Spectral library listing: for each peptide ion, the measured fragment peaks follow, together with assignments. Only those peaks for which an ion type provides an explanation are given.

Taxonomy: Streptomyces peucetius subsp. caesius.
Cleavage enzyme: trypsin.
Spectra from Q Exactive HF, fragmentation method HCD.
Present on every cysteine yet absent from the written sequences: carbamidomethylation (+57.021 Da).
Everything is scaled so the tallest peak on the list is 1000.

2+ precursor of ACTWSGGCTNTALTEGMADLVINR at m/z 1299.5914
197.1287 <135> = internal-LT-H2O
215.1396 <305> = internal-LT
232.0743 <212> = b2+
260.1401 <73> = internal-TW-CO
262.0861 <80> = internal-CT
272.1349 <167> = y2-NH3+
288.1347 <124> = internal-TW
289.1620 <425> = y2+
315.1124 <151> = b3-H2O+
333.1225 <268> = b3+
385.2184 <53> = y3-NH3+
402.2459 <815> = y3+
501.1907 <165> = b4-H2O+
501.3135 <389> = y4+
606.2305 <56> = b5+
614.3990 <891> = y5+
702.2694 <70> = b7-H2O+
729.4276 <338> = y6+
800.4628 <335> = y7+
931.5004 <142> = y8+
988.5214 <777> = y9+
1099.5594 <74> = y10-H2O+
1117.5696 <404> = y10+
1218.6132 <1000> = y11+
1331.7018 <681> = y12+
1402.7323 <634> = y13+
1503.7766 <389> = y14+
1617.8021 <282> = y15+
1701.8475 <65> = y16-NH3+
1718.8940 <261> = y16+
1878.9071 <146> = y17+
1935.9454 <222> = y18+
1975.9120 <56> = y19-NH3+
1992.9407 <288> = y19+
2080.0032 <269> = y20+
Match confidence: 99%

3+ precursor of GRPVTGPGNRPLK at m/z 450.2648
129.1027 <923> = y1-H2O+
130.0863 <652> = y1-NH3+
147.1131 <647> = y1+
159.0760 <172> = internal-TG
169.1335 <505> = internal-PV-CO
197.1032 <508> = b2-NH3+
197.1278 <173> = internal-PV
214.1299 <358> = b2+
256.1511 <145> = b5++
275.6570 <145> = b6-H2O++
382.2564 <278> = a4+
391.2365 <362> = y7++
410.2503 <337> = b4+
419.7463 <191> = y8++
496.7709 <317> = b10++
511.2964 <214> = b5+
550.3062 <188> = b6-H2O+
568.3193 <1000> = b6+
601.8414 <132> = b12++
684.4161 <763> = y6+
781.4685 <361> = y7+
838.4820 <225> = y8+
Match confidence: 99%

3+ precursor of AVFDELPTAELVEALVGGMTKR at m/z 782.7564
171.1126 <544> = b2+
175.1184 <262> = y1+
181.0972 <192> = internal-PT-H2O
199.1068 <125> = internal-PT
229.1193 <87> = internal-VE
235.1074 <291> = internal-FD-CO
243.1341 <129> = internal-EL
245.0764 <260> = internal-DE
252.1335 <151> = internal-PTA-H2O
263.1025 <852> = internal-FD
270.1446 <138> = internal-PTA
358.1602 <209> = internal-DEL
392.1449 <724> = internal-FDE
399.1865 <532> = internal-PTAE
404.2604 <122> = y3+
433.2083 <123> = b4+
505.2278 <151> = internal-FDEL
512.2736 <498> = internal-PTAEL
580.8248 <111> = y11++
592.3201 <228> = y5+
649.3438 <761> = y6+
737.4016 <161> = y14++
748.4216 <457> = y7+
836.4604 <779> = y16++
836.9627 <1000> = y16++ isotope
861.4904 <368> = y8+
893.0023 <206> = y17++
932.5408 <567> = y9+
1061.5818 <931> = y10+
1160.6458 <619> = y11+
1273.7151 <311> = y12+
1402.7477 <206> = y13+
1671.8951 <254> = y16+
1672.8912 <313> = y16+ isotope
Match confidence: 99%

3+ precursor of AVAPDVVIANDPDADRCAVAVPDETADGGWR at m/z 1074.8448
242.1494 <108> = b3+
270.1824 <43> = internal-VAV
284.1239 <190> = internal-APD
312.1556 <772> = internal-PDV
341.2171 <45> = internal-AVAV
361.2011 <76> = y2+
383.1912 <192> = internal-VAPD
411.2241 <472> = internal-PDVV
475.2417 <1000> = y4+
524.3063 <119> = internal-PDVVI
552.2369 <45> = y10++
553.3004 <181> = b6+
595.3430 <119> = internal-PDVVIA
652.3627 <67> = b7+
762.3532 <79> = y7+
880.4144 <247> = y16++
890.4148 <49> = b17++
891.3955 <267> = y8+
917.4284 <129> = b18-NH3++
973.4469 <252> = y18++
1006.4169 <52> = y9+
1079.4863 <877> = y20++
1086.4404 <58> = y10-NH3+
1103.4777 <686> = y10+
1128.4935 <38> = y21-NH3++
1144.6101 <56> = b12-H2O+
1194.0234 <137> = y22++
1202.5376 <103> = y11+
1221.0243 <38> = y23-NH3++
1229.5481 <341> = y23++
1256.5359 <61> = y12-NH3+
1273.5645 <106> = y12+
1286.0846 <338> = y24++
1327.0985 <34> = y25-NH3++
1335.6207 <274> = y25++
1372.6251 <40> = y13+
1385.1322 <38> = y26++
1385.6456 <99> = y26++ isotope
1443.6655 <50> = y14+
1491.1682 <57> = y28++
1567.7046 <80> = y30-NH3++
1833.8376 <113> = b18-NH3+
Match confidence: 99%

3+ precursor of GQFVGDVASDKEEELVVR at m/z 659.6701
143.1178 <395> = internal-VA-CO
169.0607 <696> = b2-NH3+
171.1133 <101> = internal-VA
175.1199 <409> = y1+
186.0871 <1000> = b2+
215.1028 <115> = internal-DV
219.1485 <385> = internal-FV-CO
244.1301 <178> = internal-DK
247.1446 <179> = internal-FV
272.1250 <364> = internal-VGD
316.1270 <99> = b3-NH3+
333.1572 <294> = b3+
343.1589 <117> = internal-GDVA
419.1910 <96> = internal-FVGD
486.3423 <184> = y4+
615.3833 <156> = y5+
637.8383 <210> = y11++
687.3622 <244> = y12++
744.4260 <183> = y6+
773.3925 <448> = y14++
822.9263 <264> = y15++
873.4630 <411> = y7+
896.4506 <139> = y16++
1001.5518 <295> = y8+
1116.5863 <221> = y9+
1203.6223 <426> = y10+
1274.6470 <302> = y11+
Match confidence: 99%